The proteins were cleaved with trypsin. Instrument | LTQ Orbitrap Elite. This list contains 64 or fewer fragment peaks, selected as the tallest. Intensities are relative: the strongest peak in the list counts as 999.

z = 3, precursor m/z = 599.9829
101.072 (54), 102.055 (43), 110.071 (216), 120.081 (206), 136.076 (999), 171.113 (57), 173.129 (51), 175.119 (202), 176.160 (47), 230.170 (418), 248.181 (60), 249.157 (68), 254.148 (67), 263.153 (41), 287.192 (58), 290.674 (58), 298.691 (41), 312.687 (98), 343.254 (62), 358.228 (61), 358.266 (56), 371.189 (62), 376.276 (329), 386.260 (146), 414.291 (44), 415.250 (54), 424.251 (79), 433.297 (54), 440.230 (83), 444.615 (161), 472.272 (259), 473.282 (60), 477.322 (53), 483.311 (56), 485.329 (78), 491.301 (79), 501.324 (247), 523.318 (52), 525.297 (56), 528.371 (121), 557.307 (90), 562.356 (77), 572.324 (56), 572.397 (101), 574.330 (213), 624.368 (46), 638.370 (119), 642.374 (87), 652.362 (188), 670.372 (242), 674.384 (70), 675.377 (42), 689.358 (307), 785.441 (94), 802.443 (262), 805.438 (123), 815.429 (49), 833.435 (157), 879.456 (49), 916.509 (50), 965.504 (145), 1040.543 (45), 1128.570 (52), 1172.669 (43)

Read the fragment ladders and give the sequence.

The precursor ion at m/z 599.9829 carries charge 3+, so its neutral mass is 1796.927 Da.

Take water plus a proton (19.018) as the start and read the y series from the C-terminus:
y1 175.119: +156.101 = R
y? 473.282: +298.163 = a stretch that the mass alone does not identify
y? 574.330: +101.048 = T
y? 689.358: +115.028 = D
y? 802.443: +113.085 = L/I
y? 965.504: +163.061 = Y
y? 1128.570: +163.066 = Y
From the end of the y ladder to the whole peptide (MH+): 669.36 = a stretch that the mass alone does not identify

b ions: N-terminus first, starting mass one proton (1.007):
b1 358.228: +357.221 = Q with the terminal +229.16
b2 415.250: +57.022 = G
b3 472.272: +57.022 = G
b5 670.372: +198.100 = a gap consistent with P + T
b6 833.435: +163.063 = Y

Putting the steps together: [TMT6plex]-QGG[198.100]YYLDT[298.163]R. This is not a full sequence. L = Leu or Ile.

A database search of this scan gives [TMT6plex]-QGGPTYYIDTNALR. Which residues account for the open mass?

- PT: calculated 198.100, observed 198.100
- NAL: calculated 298.164, observed 298.163
Its calculated mass is 1796.926 Da, and the precursor gives 1796.927.

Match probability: 0.99
Identified fragments:
101.07,imm. Q
136.08,imm. Y
175.12,y1
230.17,intact tag
358.23,b1
415.25,b2
472.27,b3
473.28,y4
557.31,y5-NH3
574.33,y5
642.37,a5
652.36,b5-H2O
670.37,b5
689.36,y6
802.44,y7
805.44,a6
815.43,b6-H2O
833.44,b6
965.50,y8
1128.57,y9